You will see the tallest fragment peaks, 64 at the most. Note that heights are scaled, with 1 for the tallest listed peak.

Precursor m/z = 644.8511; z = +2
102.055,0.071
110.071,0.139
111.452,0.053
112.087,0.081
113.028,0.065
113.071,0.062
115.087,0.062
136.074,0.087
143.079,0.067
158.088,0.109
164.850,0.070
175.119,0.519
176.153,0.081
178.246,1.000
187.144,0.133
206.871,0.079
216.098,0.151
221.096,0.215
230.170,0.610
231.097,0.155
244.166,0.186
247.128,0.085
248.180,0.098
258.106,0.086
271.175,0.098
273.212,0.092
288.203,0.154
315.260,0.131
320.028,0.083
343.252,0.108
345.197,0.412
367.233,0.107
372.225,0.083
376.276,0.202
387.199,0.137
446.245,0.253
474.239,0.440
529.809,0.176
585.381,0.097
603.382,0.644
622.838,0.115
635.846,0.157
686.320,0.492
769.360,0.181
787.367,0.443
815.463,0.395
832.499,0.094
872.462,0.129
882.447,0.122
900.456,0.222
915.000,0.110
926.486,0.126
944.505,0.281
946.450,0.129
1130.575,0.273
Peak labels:
m/z 102.055: imm. E
m/z 112.087: imm. R-NH3
m/z 175.119: y1+
m/z 230.170: intact tag
m/z 271.175: y2-NH3+
m/z 288.203: y2+
m/z 345.197: b1+
m/z 372.225: y3-NH3+
m/z 446.245: a2+
m/z 474.239: b2+
m/z 603.382: y5+
m/z 635.846: precursor-H2O++
m/z 686.320: b4+
m/z 769.360: b5-H2O+
m/z 787.367: b5+
m/z 815.463: y7+
m/z 872.462: a6+
m/z 882.447: b6-H2O+
m/z 900.456: b6+
m/z 926.486: y8-H2O+
m/z 944.505: y8+
Match: (tmt)-DEPDTLTLR
Chance of being right: 99%
Molecular formula: C52[13C]4H94N13[15N]O20
Error: +0.2 ppm
Backbone bonds with an ion: 7 of 8
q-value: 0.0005
Protein match: Helicase SRCAP (SRCAP, Q6ZRS2)
Taxon: Homo sapiens
Precursor neutral mass: 1287.688 Da

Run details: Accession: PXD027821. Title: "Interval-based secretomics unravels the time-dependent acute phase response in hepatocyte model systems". The specimen is from Homo sapiens. Secretomes dried, processed by SP3, digested with trypsin/LysC, TMT-labelled, pooled, high-pH reversed-phase fractionated into 8 fractions; nanoLC C18 50 cm, DDA on Q Exactive Plus or Orbitrap Fusion Lumos. Sample conditions: material: secretome (cell culture supernatant). Cleaved with trypsin.